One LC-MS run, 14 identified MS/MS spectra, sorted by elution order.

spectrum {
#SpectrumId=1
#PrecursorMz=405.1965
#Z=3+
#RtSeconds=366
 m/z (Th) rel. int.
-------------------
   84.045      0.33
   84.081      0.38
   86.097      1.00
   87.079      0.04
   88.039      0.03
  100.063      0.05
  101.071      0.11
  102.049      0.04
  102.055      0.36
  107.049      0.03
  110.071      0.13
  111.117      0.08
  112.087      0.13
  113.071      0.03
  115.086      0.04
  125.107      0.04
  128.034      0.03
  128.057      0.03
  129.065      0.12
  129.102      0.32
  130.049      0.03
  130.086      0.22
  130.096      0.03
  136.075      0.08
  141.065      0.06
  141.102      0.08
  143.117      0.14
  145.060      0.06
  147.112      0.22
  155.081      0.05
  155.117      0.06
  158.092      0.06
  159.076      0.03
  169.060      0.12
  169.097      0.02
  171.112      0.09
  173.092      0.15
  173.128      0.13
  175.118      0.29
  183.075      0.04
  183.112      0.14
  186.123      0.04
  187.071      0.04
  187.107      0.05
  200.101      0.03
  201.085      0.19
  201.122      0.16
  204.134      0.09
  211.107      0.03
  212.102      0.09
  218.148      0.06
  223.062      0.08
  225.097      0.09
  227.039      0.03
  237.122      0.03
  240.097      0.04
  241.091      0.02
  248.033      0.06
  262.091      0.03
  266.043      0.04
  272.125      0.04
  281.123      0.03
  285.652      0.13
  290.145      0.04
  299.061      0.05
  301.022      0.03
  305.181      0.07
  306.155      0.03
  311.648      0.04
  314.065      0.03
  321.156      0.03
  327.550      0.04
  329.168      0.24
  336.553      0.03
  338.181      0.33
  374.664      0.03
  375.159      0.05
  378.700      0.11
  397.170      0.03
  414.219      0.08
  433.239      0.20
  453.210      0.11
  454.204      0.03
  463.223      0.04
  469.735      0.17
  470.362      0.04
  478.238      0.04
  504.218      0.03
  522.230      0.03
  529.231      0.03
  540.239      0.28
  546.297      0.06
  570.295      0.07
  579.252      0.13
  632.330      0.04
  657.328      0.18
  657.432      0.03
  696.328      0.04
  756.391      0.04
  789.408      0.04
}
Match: EGAEAVSHGATGK
How sure: almost certain
Species: Nitrospira moscoviensis
Peak identities:
mz,ion
84.045,imm. E-18
84.081,imm. K-17
102.055,a1
110.071,imm. H
129.102,y1-18
130.086,y1-17
147.112,y1
159.076,a2
169.060,b2-18
186.123,y2-18
187.071,b2
187.107,y2-17
204.134,y2
240.097,b3-18
272.125,internal-AEA
285.652,y6(2+)
305.181,y3
329.168,y7(2+)
378.700,y8(2+)
414.219,y9(2+)
433.239,y5
469.735,y10-18(2+)
570.295,y6
657.328,y7
756.391,y8

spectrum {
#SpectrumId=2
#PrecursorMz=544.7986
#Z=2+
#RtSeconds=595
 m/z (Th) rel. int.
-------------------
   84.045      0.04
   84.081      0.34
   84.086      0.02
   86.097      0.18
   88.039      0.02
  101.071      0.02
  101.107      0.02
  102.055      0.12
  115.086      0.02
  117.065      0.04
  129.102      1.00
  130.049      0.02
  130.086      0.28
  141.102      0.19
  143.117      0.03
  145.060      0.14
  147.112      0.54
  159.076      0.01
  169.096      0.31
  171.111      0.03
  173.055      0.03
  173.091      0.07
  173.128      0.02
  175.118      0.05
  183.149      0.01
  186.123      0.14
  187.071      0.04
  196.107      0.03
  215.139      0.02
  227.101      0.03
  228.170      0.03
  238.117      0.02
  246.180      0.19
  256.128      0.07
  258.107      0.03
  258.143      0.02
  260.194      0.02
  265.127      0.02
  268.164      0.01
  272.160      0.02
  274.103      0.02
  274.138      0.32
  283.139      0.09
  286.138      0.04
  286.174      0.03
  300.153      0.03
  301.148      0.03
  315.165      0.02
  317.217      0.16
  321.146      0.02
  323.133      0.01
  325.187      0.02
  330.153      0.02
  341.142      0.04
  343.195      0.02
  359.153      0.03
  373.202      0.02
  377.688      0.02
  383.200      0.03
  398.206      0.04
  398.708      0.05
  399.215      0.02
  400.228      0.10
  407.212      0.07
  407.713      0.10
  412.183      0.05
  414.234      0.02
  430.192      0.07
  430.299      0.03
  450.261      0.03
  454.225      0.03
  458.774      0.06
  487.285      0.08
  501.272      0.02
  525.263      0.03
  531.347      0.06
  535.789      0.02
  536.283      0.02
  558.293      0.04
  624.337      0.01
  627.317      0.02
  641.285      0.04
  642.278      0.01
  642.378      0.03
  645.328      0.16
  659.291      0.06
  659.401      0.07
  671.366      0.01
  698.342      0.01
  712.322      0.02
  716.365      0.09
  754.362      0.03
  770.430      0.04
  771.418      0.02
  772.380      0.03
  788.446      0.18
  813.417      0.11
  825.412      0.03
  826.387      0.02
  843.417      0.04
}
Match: DGKEQTIAVK
How sure: almost certain
Species: Nitrospira moscoviensis
Peak identities:
mz,ion
84.045,imm. E-18
84.081,imm. K-17
86.097,imm. L/I
88.039,a1
101.071,imm. Q
101.107,imm. K
102.055,imm. E
129.102,y1-18
130.086,y1-17
145.060,a2
147.112,y1
173.055,b2
228.170,y2-18
246.180,y2
268.164,internal-TIA-18
283.139,b3-18
286.174,internal-TIA
301.148,b3
315.165,internal-GKE
317.217,y3
321.146,b6-18(2+)
325.187,internal-QTI-18
330.153,b6(2+)
341.142,internal-EQT-18
343.195,internal-QTI
359.153,internal-EQT
377.688,b7-18(2+)
412.183,b4-18
414.234,internal-QTIA
430.192,b4
430.299,y4
450.261,y8-17(2+)
458.774,y8(2+)
487.285,y9(2+)
531.347,y5
535.789,p-18(2+)
536.283,p-17(2+)
641.285,b6-18
642.378,y6-17
659.291,b6
659.401,y6
754.362,b7-18
770.430,y7-18
771.418,y7-17
772.380,b7
788.446,y7
825.412,b8-18
826.387,b8-17
843.417,b8

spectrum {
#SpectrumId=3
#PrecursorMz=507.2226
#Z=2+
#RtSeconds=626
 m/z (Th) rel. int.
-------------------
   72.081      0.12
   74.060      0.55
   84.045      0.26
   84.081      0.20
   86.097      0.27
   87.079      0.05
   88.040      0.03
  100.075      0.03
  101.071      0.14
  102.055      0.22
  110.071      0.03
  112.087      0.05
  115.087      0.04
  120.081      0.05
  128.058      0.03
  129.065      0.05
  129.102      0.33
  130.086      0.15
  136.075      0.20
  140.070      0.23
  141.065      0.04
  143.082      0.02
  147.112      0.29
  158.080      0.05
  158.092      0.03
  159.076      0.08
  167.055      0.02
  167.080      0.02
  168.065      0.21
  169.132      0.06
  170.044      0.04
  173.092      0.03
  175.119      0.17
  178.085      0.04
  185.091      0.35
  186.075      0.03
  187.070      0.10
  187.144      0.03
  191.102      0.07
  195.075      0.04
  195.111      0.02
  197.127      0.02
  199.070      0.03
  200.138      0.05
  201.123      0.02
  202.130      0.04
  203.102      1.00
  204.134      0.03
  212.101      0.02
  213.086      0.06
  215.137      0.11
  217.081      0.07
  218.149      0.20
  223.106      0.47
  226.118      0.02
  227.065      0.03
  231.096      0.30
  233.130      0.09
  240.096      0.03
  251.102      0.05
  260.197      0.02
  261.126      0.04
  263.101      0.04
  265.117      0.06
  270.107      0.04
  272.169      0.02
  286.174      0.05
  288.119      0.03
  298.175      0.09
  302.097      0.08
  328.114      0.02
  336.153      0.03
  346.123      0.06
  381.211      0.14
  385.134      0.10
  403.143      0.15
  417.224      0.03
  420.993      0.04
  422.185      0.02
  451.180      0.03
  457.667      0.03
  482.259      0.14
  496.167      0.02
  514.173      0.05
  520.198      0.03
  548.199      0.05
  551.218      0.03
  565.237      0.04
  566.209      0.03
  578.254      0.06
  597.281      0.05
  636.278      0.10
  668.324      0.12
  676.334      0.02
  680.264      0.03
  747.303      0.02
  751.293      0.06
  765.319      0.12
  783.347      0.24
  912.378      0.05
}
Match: TEDADTYAK
How sure: almost certain
Species: Nitrospira moscoviensis
Peak identities:
mz,ion
74.060,a1
84.045,imm. E-18
84.081,imm. K-17
88.040,imm. D
102.055,imm. E
129.102,y1-18
130.086,y1-17
136.075,imm. Y
147.112,y1
200.138,y2-18
201.123,y2-17
203.102,a2
213.086,b2-18
218.149,y2
231.096,b2
270.107,internal-ADT-18
288.119,internal-ADT
302.097,internal-DAD
328.114,b3-18
336.153,internal-TYA
346.123,b3
381.211,y3
403.143,internal-DADT
451.180,internal-ADTY
482.259,y4
514.173,b5-18
597.281,y5
668.324,y6
783.347,y7

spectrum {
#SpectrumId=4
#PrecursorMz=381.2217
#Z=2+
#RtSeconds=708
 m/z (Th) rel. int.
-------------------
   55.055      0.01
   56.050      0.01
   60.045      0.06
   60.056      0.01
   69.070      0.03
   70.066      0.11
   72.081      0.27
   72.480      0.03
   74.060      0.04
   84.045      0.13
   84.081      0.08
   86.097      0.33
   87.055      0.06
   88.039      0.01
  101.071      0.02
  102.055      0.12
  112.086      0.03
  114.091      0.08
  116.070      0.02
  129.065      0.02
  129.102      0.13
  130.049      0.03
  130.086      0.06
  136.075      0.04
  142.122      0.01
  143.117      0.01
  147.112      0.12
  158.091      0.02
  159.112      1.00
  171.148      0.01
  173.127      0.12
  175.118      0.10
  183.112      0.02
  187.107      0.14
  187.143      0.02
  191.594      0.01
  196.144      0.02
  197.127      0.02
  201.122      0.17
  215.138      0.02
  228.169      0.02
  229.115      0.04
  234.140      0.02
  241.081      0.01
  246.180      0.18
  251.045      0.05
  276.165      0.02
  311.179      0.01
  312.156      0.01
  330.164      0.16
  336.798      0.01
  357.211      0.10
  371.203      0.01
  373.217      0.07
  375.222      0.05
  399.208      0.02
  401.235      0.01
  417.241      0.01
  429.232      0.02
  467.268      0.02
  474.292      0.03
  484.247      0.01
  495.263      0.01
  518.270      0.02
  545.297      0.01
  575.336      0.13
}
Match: SVTVEVK
How sure: almost certain
Species: Nitrospira moscoviensis
Peak identities:
mz,ion
60.045,a1
72.081,imm. V
74.060,imm. T
84.045,imm. E-18
84.081,imm. K-17
102.055,imm. E
129.102,y1-18
130.086,y1-17
147.112,y1
159.112,a2
173.127,internal-VT-28
183.112,internal-VT-18
187.107,b2
201.122,internal-VT
228.169,y2-18
229.115,internal-VE
246.180,y2
312.156,internal-TVE-18
330.164,internal-TVE
357.211,y3-18
375.222,y3
429.232,internal-VTVE
474.292,y4
575.336,y5

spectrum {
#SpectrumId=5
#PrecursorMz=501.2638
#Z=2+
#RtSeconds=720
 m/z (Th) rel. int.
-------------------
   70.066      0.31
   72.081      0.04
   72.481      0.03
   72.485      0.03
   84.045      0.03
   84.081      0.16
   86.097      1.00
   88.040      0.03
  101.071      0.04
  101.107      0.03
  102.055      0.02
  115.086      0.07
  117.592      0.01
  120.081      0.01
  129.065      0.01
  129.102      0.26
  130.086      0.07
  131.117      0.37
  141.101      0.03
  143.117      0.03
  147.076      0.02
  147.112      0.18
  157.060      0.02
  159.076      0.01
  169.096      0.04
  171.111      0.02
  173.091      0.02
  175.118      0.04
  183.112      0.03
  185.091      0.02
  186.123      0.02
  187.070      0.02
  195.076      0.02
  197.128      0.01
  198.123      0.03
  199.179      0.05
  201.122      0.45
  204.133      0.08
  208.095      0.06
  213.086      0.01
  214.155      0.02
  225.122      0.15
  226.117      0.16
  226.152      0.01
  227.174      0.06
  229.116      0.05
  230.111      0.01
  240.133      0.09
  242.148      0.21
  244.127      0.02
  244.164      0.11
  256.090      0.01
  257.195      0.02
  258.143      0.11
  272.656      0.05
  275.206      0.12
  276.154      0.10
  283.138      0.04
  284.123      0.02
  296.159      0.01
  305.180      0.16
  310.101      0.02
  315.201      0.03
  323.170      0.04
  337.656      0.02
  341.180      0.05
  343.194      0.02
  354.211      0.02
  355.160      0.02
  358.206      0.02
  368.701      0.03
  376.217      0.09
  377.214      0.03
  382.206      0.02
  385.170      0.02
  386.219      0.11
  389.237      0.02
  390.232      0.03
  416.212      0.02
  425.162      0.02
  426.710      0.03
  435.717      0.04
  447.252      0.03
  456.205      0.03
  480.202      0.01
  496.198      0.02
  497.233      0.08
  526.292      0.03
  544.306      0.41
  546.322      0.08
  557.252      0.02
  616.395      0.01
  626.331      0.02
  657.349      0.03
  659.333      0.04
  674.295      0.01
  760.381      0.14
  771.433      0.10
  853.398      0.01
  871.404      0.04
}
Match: LQTDPAATGK
How sure: almost certain
Species: Nitrospira moscoviensis
Peak identities:
mz,ion
70.066,imm. P
84.045,imm. Q-17
84.081,imm. K-17
86.097,imm. L/I
88.040,imm. D
101.071,imm. Q
101.107,imm. K
129.102,y1-18
130.086,y1-17
141.101,internal-PA-28
147.112,y1
159.076,internal-TG
169.096,internal-PA
173.091,internal-AT
185.091,internal-DP-28
186.123,y2-18
204.133,y2
213.086,internal-DP
214.155,a2
225.122,b2-17
226.117,internal-AAT-18
230.111,internal-QT
240.133,internal-PAA
242.148,b2
244.127,internal-AAT
272.656,y6(2+)
284.123,internal-DPA
305.180,y3
315.201,a3
341.180,internal-PAAT
343.194,b3
355.160,internal-DPAA
358.206,y4-18
376.217,y4
385.170,internal-TDPA
435.717,y9-18(2+)
447.252,y5
526.292,y6-18
544.306,y6
659.333,y7
760.381,y8
871.404,y9-17

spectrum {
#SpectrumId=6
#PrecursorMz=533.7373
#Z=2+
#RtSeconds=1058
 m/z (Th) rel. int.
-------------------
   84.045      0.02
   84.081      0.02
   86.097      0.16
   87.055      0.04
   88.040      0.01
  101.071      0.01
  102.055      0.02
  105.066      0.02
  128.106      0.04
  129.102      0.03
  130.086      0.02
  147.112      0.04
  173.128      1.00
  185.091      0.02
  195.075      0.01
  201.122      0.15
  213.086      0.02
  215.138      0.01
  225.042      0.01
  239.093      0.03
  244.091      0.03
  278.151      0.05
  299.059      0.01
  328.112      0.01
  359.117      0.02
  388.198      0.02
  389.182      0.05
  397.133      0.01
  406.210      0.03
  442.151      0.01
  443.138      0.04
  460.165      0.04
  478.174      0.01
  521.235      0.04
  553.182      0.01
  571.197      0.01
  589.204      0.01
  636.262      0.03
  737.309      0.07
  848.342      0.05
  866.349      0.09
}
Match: SIETDDQMK
How sure: almost certain
Species: Nitrospira moscoviensis
Peak identities:
mz,ion
84.045,imm. E-18
84.081,imm. K-17
86.097,imm. L/I
88.040,imm. D
101.071,imm. Q
102.055,imm. E
129.102,y1-18
130.086,y1-17
147.112,y1
173.128,a2
201.122,b2
244.091,internal-DQ
278.151,y2
359.117,internal-DDQ
388.198,y3-18
389.182,y3-17
406.210,y3
460.165,internal-TDDQ
521.235,y4
636.262,y5
737.309,y6
848.342,y7-18
866.349,y7

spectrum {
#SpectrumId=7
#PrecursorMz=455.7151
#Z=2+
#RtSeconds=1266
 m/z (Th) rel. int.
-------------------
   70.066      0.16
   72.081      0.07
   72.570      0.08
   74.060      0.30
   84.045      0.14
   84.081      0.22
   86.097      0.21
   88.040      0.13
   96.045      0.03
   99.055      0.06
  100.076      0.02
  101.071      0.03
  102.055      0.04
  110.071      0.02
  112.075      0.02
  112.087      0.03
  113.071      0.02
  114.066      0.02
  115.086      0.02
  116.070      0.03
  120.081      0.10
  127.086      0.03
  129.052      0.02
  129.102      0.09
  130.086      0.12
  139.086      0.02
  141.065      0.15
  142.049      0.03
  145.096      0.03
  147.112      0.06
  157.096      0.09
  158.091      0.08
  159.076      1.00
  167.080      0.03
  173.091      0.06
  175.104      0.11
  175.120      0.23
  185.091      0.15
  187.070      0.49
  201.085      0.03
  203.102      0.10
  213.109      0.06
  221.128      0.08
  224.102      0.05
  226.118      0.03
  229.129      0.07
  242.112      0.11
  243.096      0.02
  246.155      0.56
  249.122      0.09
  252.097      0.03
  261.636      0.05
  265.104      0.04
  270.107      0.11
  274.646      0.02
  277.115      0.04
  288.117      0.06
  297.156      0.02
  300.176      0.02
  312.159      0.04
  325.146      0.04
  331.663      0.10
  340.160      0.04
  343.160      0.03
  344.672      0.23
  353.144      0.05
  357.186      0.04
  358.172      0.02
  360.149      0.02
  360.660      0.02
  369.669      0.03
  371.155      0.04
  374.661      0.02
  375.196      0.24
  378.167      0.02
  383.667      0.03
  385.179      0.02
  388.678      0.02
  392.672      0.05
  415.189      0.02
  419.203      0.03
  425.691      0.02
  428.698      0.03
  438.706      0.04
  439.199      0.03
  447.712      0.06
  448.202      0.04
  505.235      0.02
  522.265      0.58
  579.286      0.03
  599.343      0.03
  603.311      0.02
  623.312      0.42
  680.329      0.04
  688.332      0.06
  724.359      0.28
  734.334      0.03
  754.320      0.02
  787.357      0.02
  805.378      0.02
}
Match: DATTFEAR
How sure: almost certain
Species: Nitrospira moscoviensis
Peak identities:
mz,ion
74.060,imm. T
84.045,imm. E-18
88.040,a1
102.055,imm. E
112.087,imm. R-17
120.081,imm. F
145.096,internal-AT-28
158.091,y1-17
159.076,a2
173.091,internal-AT
175.120,y1
185.091,internal-TT-18
187.070,b2
201.085,internal-EA
203.102,internal-TT
221.128,internal-TF-28
229.129,y2-17
246.155,y2
249.122,internal-TF
261.636,y4(2+)
270.107,b3-18
277.115,internal-FE
288.117,b3
312.159,y5(2+)
357.186,y3-18
358.172,y3-17
371.155,b4-18
375.196,y3
378.167,internal-TFE
505.235,y4-17
522.265,y4
623.312,y5
724.359,y6

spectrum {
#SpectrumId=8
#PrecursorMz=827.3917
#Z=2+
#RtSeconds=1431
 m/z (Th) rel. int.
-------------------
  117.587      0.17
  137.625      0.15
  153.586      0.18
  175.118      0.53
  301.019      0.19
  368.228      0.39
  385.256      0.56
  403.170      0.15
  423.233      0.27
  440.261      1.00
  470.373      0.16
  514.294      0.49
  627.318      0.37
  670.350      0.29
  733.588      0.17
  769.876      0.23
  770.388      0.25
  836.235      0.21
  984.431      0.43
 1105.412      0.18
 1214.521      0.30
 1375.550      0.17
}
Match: DAVDQSRPDTEPPAR
How sure: highly likely
Species: Nitrospira moscoviensis
Peak identities:
mz,ion
175.118,y1
423.233,y4-17
440.261,y4
670.350,y6
769.876,y14(2+)
984.431,b9
1214.521,b11

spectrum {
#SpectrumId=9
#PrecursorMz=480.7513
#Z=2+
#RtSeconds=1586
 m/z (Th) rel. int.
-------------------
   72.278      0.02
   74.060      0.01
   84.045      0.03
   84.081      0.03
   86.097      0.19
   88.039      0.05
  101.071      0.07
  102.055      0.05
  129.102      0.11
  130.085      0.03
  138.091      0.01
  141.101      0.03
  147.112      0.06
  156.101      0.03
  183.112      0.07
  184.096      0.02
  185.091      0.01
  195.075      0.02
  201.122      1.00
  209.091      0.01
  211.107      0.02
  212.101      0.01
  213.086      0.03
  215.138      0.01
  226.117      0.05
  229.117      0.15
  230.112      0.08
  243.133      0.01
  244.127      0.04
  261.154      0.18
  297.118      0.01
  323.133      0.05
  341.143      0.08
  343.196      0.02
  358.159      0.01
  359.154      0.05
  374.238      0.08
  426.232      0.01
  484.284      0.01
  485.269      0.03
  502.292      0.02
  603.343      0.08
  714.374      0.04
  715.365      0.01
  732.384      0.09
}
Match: DLETQINK
How sure: almost certain
Species: Nitrospira moscoviensis
Peak identities:
mz,ion
74.060,imm. T
84.045,imm. E-18
84.081,imm. K-17
86.097,imm. L/I
88.039,a1
101.071,imm. Q
102.055,imm. E
129.102,y1-18
130.085,y1-17
147.112,y1
201.122,a2
211.107,b2-18
212.101,internal-TQ-18
215.138,internal-LE-28
229.117,b2
230.112,internal-TQ
243.133,internal-LE
244.127,y2-17
261.154,y2
341.143,internal-ETQ-18
343.196,internal-TQI
358.159,b3
359.154,internal-ETQ
374.238,y3
484.284,y4-18
485.269,y4-17
502.292,y4
603.343,y5
714.374,y6-18
732.384,y6

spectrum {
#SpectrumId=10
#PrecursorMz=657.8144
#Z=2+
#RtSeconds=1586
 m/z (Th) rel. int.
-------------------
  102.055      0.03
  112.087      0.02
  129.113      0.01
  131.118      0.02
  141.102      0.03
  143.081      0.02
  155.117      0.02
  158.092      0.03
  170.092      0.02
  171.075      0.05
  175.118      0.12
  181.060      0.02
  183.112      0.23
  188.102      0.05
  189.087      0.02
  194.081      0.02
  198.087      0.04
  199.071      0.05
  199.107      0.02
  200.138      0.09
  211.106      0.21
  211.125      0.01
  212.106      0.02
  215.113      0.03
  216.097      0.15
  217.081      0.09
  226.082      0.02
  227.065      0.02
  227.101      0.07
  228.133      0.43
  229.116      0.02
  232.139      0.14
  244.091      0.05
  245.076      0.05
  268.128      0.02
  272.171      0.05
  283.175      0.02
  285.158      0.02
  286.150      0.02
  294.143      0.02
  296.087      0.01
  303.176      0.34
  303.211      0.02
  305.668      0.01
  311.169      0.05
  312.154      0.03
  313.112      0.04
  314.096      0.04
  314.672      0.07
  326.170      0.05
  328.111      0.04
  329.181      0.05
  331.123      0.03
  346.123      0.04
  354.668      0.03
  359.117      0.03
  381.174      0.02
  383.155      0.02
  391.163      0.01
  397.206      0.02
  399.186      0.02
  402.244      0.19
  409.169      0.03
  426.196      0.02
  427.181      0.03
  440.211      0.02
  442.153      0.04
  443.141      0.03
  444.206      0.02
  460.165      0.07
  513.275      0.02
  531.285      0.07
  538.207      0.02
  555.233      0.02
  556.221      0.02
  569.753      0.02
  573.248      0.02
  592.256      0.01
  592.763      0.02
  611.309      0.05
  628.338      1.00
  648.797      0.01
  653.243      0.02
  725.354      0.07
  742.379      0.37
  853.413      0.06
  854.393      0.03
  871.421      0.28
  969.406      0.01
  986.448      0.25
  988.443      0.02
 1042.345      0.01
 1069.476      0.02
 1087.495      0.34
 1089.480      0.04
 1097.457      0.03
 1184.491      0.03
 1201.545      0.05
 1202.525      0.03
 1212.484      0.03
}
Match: LNTDENPEVAGR
How sure: almost certain
Species: Nitrospira moscoviensis
Peak identities:
mz,ion
102.055,imm. E
112.087,imm. R-17
129.113,imm. R
158.092,y1-17
175.118,y1
188.102,internal-NT-28
189.087,internal-TD-28
198.087,internal-NT-18
199.071,internal-TD-18
199.107,internal-PE-28
200.138,a2
211.106,b2-17
215.113,y2-17
216.097,internal-NT
217.081,internal-TD
226.082,internal-EN-18
227.065,internal-DE-18
227.101,internal-PE
228.133,b2
229.116,internal-EV
232.139,y2
244.091,internal-EN
245.076,internal-DE
286.150,y3-17
303.176,y3
305.668,y6-18(2+)
311.169,b3-18
312.154,b3-17
313.112,internal-NTD-18
314.672,y6(2+)
326.170,internal-PEV
328.111,internal-TDE-18
329.181,b3
331.123,internal-NTD
346.123,internal-TDE
359.117,internal-DEN
397.206,internal-PEVA
402.244,y4
426.196,b4-18
427.181,b4-17
440.211,internal-NPEV
444.206,b4
460.165,internal-NTDE
513.275,y5-18
531.285,y5
555.233,b5-18
556.221,b5-17
573.248,b5
592.763,y11-17(2+)
611.309,y6-17
628.338,y6
725.354,y7-17
742.379,y7
853.413,y8-18
854.393,y8-17
871.421,y8
986.448,y9
1069.476,y10-18
1087.495,y10
1201.545,y11

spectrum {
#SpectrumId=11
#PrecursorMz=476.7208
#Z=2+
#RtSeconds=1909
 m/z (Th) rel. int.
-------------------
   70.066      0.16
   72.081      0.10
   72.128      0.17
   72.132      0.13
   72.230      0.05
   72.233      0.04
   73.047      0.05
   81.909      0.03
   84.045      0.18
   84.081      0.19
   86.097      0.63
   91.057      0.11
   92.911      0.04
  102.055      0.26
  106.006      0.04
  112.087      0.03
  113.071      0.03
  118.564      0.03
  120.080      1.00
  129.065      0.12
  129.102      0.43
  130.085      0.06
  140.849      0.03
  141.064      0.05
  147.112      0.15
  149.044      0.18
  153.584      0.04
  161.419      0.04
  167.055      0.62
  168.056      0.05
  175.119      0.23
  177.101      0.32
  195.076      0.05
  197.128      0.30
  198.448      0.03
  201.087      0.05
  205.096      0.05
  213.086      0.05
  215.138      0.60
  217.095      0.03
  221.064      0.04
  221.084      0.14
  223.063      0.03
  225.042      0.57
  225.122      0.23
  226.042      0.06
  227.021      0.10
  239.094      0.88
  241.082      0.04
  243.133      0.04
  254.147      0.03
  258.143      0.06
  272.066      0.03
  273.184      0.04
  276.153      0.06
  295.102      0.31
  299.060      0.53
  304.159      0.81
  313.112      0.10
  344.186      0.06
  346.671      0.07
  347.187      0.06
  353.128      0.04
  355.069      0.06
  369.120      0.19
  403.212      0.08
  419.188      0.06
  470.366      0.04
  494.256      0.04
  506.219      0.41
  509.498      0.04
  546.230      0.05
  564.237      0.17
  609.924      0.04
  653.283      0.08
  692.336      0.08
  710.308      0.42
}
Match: ELGFSDER
How sure: almost certain
Species: Nitrospira moscoviensis
Peak identities:
mz,ion
84.045,imm. E-18
86.097,imm. L/I
102.055,a1
112.087,imm. R-17
120.080,imm. F
175.119,y1
215.138,a2
225.122,b2-18
243.133,b2
304.159,y2
419.188,y3
506.219,y4
653.283,y5
710.308,y6

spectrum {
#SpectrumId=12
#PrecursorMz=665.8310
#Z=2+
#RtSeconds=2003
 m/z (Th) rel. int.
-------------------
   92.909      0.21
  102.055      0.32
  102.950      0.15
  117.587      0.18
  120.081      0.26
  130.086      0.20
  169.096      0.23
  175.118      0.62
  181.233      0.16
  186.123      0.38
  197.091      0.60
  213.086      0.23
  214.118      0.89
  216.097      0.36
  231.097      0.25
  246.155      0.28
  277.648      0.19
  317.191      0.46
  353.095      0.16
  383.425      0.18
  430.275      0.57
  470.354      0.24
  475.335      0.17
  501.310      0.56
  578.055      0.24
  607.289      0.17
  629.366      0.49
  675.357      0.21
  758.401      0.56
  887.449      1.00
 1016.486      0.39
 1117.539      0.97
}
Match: VNTEEEQALAAR
How sure: almost certain
Species: Nitrospira moscoviensis
Peak identities:
mz,ion
102.055,imm. E
175.118,y1
186.123,a2
197.091,b2-17
213.086,internal-TE-18
214.118,b2
216.097,internal-NT
231.097,internal-TE
246.155,y2
317.191,y3
430.275,y4
501.310,y5
607.289,y11-18(2+)
629.366,y6
758.401,y7
887.449,y8
1016.486,y9
1117.539,y10

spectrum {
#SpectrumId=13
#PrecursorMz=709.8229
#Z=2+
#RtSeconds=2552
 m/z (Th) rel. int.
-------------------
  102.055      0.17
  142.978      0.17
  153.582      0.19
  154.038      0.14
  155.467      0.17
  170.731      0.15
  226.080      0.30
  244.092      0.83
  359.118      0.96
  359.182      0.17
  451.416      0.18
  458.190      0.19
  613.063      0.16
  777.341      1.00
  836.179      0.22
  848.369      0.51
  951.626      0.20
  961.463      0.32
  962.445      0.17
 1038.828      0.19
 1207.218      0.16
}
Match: NEDVLAPEEMGSK
How sure: highly likely
Species: Nitrospira moscoviensis
Peak identities:
mz,ion
102.055,imm. E
226.080,b2-18
244.092,b2
359.118,b3
458.190,b4
777.341,y7
961.463,y9

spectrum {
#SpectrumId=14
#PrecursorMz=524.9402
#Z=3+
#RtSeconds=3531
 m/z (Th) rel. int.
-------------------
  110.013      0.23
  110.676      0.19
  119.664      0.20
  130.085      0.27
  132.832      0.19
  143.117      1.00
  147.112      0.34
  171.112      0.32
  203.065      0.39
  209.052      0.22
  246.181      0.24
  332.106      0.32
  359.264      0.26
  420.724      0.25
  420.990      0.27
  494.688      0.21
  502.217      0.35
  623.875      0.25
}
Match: AVSDEVAEGDQILVK
How sure: highly likely
Species: Nitrospira moscoviensis
Peak identities:
mz,ion
130.085,y1-17
143.117,a2
147.112,y1
171.112,b2
203.065,internal-SD
246.181,y2
332.106,internal-SDE
359.264,y3
502.217,b5

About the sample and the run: The specimen is from Nitrospira moscoviensis. Sample details: run type: fraction series; strain: M-1; genome: NZ_CP011801.1; material: cells; medium: NOB mineral salts medium with nitrite; setting: membrane bioreactor, steady state; extract: soluble protein fraction, high pH reversed-phase fractionated; fraction: high pH fraction 1. Protease used: trypsin. The spectra were recorded on Q Exactive.